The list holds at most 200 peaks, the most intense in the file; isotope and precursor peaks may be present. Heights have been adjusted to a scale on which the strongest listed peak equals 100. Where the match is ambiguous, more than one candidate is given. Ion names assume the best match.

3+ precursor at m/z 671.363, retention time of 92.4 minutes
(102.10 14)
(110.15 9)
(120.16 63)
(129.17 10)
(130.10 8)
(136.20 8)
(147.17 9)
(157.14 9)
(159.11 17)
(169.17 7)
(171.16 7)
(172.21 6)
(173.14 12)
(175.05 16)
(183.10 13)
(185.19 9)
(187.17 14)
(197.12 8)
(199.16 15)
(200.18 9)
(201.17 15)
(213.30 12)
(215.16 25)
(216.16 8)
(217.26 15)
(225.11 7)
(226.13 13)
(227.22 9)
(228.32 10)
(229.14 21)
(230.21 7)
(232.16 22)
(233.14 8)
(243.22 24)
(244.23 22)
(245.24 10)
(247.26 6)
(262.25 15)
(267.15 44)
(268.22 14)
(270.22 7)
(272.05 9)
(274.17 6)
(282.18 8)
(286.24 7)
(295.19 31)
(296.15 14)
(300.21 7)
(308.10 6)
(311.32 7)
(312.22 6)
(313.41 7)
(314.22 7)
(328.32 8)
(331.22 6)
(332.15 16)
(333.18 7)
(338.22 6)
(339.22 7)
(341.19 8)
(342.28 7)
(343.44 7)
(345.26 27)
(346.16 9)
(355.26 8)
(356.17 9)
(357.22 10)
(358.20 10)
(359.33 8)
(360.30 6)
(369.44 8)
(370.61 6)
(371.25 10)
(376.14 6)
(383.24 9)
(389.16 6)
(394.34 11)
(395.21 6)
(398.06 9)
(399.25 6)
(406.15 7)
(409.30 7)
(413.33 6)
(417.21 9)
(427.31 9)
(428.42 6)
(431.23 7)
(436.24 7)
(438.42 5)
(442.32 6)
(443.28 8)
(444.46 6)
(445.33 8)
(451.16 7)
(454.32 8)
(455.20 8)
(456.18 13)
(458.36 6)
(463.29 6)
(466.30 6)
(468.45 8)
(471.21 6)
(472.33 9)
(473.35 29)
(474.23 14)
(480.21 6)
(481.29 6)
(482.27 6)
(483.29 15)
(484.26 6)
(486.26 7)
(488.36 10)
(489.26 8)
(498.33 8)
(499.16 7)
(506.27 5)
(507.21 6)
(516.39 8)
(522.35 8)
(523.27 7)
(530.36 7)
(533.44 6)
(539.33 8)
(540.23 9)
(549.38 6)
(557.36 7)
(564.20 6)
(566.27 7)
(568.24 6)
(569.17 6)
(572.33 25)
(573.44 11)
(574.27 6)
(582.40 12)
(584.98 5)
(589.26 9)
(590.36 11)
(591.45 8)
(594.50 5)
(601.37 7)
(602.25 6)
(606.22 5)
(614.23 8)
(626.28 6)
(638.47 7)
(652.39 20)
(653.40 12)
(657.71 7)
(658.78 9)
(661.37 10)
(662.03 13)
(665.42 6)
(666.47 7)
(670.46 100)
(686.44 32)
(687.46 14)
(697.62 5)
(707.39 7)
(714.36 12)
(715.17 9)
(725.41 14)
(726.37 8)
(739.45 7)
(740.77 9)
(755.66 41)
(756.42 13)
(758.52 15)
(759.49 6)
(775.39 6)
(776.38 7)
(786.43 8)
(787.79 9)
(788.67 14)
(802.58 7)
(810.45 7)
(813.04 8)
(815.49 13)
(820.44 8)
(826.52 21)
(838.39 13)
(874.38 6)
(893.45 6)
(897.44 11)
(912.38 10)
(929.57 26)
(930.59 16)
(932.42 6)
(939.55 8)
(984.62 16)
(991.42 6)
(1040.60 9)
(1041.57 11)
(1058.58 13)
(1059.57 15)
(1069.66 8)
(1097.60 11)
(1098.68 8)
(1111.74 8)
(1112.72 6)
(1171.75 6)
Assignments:
- 175.05: y_1+ +R
- 232.16: y_2+ +G
- 445.33: y_4+ +VN
- 1040.60: y_10+
- 442.32: b_4+
- 614.23: b_6+ +GD
Ranked matches:
1. RATIGDQVMPGDVVKVNGR (prob. 55%)
Measured neutral mass: 2011.067 Da

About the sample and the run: Proteolysis: trypsin. Spectra from Orbitrap Fusion Lumos. Low-resolution MS/MS; allow 0.5 m/z on fragment masses.